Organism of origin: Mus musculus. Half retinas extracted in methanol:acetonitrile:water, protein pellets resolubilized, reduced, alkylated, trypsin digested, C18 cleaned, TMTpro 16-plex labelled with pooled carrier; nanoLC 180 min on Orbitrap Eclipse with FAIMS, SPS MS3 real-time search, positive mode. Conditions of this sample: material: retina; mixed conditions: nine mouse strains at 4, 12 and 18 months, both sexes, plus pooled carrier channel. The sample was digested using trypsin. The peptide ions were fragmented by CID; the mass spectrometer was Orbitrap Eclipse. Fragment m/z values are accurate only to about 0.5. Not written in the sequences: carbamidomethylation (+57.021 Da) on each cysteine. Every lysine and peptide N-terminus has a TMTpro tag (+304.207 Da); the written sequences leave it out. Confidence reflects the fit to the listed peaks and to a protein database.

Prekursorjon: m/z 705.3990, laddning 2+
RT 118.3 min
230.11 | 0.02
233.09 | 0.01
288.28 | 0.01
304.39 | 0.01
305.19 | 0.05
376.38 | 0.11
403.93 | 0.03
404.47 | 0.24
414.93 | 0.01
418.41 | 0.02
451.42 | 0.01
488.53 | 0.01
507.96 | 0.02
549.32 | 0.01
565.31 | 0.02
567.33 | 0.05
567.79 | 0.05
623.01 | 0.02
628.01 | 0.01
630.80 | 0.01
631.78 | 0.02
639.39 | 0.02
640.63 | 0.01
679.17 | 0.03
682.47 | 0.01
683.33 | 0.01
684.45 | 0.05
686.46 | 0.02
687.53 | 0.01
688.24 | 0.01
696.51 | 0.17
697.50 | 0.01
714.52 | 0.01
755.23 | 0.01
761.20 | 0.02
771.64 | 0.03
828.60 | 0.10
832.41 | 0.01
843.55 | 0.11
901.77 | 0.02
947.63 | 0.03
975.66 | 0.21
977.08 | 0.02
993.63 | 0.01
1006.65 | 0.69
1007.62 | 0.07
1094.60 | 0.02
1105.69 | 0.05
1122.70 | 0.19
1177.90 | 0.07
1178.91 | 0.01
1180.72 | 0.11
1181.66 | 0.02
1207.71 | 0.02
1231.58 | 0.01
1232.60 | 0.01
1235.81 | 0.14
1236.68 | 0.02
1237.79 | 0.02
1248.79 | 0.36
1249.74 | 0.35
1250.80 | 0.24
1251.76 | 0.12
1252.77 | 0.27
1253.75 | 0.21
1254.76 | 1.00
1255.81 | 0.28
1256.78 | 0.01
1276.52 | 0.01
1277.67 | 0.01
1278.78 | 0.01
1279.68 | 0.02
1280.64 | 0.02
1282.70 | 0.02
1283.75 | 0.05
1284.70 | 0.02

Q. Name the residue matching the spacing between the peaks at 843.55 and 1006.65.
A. With a residue mass of 163.06, tyrosine (Y) matches the gap of 163.10.

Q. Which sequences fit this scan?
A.
1. VYFGGFFIR	99%

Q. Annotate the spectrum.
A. a1 (376.38); b1 (404.47); y3-NH3 (418.41); b2 (567.33); y6 or b3-H2O (696.51); b4 (771.64); b5 (828.60); y7 (843.55); a6 (947.63); b6 (975.66); y8 (1006.65); y8 M+1 (1007.62); b7-NH3 (1105.69); b7 (1122.70); b8 (1235.81); b8 M+1 (1236.68)

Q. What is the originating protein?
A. 4'-phosphopantetheine phosphatase (Pank4, Q80YV4), residues 319 to 327.

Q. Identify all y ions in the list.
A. y7 and y8.